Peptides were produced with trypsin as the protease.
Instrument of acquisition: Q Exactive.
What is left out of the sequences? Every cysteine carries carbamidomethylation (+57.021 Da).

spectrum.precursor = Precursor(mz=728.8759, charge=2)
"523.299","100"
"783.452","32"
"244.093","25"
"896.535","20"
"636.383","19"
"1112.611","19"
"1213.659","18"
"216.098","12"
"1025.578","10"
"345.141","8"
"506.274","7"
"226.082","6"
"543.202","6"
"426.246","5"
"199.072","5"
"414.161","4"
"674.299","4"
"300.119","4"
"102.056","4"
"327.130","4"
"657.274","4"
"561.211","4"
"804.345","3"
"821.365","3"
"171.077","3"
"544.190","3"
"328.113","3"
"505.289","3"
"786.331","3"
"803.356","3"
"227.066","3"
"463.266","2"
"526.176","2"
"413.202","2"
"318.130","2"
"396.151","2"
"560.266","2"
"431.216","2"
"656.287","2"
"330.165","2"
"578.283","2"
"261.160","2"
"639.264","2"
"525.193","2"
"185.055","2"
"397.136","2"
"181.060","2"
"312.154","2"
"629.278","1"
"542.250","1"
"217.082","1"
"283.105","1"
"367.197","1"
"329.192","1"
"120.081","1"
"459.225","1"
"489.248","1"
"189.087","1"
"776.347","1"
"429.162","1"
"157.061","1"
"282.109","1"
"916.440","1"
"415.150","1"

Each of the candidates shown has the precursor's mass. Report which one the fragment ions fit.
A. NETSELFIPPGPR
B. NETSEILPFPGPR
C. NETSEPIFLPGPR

Result: A, NETSELFIPPGPR. The number of matched b and y ions is 14 for A, 11 for B and 9 for C.

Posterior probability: 0.99
Annotation: 329.192 y3, 426.246 y4, 523.299 y5, 636.383 y6, 783.452 y7, 896.535 y8, 1025.578 y9, 1112.611 y10, 1213.659 y11, 244.093 b2, 345.141 b3, 561.211 b5, 674.299 b6, 821.365 b7, 506.274 y5-NH3, 226.082 b2-H2O, 227.066 b2-NH3, 327.130 b3-H2O, 328.113 b3-NH3, 414.161 b4-H2O, 415.150 b4-NH3, 543.202 b5-H2O, 544.190 b5-NH3, 656.287 b6-H2O, 657.274 b6-NH3, 803.356 b7-H2O, 804.345 b7-NH3, 916.440 b8-H2O, 216.098 a2, 171.077 int TS-H2O, 189.087 int TS, 199.072 int SE-H2O, 217.082 int SE, 261.160 int LF, 300.119 int ETS-H2O, 312.154 int SEL-H2O, 318.130 int ETS, 330.165 int SEL, 431.216 int TSEL, 102.056 E immonium, 120.081 F immonium